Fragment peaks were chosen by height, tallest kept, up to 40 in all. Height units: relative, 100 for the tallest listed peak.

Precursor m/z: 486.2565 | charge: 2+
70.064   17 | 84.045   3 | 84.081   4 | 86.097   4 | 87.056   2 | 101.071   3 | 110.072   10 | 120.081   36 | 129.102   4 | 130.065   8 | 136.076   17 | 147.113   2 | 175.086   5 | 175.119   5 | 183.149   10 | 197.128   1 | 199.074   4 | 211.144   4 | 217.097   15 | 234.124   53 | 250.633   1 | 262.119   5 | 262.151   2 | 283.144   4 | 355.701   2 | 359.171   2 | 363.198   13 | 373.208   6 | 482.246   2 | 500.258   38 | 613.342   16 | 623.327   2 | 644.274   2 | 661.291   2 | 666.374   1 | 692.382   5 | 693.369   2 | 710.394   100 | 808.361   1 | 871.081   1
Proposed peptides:
- NFPLHTSR (99%)
Modified residues: none | Theoretical neutral mass: 970.4985 Da | Mass error: -0.0 ppm | Bond coverage: 6 of 7 | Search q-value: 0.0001 | Residues the ladder does not order: N1-F2
Ions assigned:
70.064   17 P immonium | 84.045   3 ? | 84.081   4 ? | 86.097   4 L/I immonium | 87.056   2 a1 | 101.071   3 ? | 110.072   10 H immonium | 120.081   36 F immonium | 129.102   4 ? | 130.065   8 ? | 136.076   17 ? | 147.113   2 ? | 175.086   5 ? | 175.119   5 y1 | 183.149   10 int PL-CO | 197.128   1 ? | 199.074   4 ? | 211.144   4 int PL | 217.097   15 ? | 234.124   53 a2 | 250.633   1 y4²⁺ | 262.119   5 b2 | 262.151   2 y2 | 283.144   4 ? | 355.701   2 y6²⁺ | 359.171   2 b3 | 363.198   13 y3 | 373.208   6 ? | 482.246   2 y4-H2O | 500.258   38 y4 | 613.342   16 y5 | 623.327   2 ? | 644.274   2 ? | 661.291   2 ? | 666.374   1 ? | 692.382   5 y6-H2O | 693.369   2 y6-NH3 | 710.394   100 y6 | 808.361   1 ? | 871.081   1 ?

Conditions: The sample was sourced from Schistosoma mansoni. Conditions of this sample: material: esophageal fragment; time: adult, 45 days after mouse infection. The protease used was trypsin.